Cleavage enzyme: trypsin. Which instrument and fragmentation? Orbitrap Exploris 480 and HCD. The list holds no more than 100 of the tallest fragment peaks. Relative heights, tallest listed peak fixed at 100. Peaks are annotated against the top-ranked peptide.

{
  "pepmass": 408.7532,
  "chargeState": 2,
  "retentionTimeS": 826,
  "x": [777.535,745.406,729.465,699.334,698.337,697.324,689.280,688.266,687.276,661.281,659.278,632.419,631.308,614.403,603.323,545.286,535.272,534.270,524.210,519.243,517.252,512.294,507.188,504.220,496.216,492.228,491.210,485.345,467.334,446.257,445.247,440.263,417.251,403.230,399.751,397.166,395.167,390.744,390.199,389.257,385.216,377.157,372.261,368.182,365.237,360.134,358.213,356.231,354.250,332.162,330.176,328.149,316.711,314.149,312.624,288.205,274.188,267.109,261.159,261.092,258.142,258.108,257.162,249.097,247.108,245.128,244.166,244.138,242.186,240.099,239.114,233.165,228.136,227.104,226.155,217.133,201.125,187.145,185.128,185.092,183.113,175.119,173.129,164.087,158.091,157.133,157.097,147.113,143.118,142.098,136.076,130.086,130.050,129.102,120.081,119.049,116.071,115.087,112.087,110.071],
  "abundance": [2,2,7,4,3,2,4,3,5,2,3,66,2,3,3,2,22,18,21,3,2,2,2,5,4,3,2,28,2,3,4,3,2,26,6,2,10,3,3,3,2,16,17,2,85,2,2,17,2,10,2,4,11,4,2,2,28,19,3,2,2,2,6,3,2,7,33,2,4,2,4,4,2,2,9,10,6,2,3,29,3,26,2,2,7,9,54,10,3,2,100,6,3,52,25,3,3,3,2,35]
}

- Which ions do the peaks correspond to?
  immonium F (120.08), y1-H2O (129.10), y1-NH3 (130.09), y1 (147.11), a2 (157.10), b2 (185.09), y2-H2O (226.16), y2 (244.17), b3-H2O (314.15), y5^2+ (316.71), b3 (332.16), y3-H2O (354.25), int. PFL (358.21), y6^2+ (365.24), y3 (372.26), int. FLK (389.26), prec-H2O^2+ (399.75), a4 (417.25), b4 (445.25), y4-H2O (467.33), y4 (485.35), y5 (632.42), y6 (729.47)

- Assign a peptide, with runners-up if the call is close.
  SPFLKPK (very strong)
Probably co-isolated: HEQEYMEVR, charge 3, m/z 407.52; its peaks: y1 (175.12), b2 (267.11), y2 (274.19), b3 (395.17), y3 (403.23), b4 (524.21), y4 (534.27), b5 (687.28)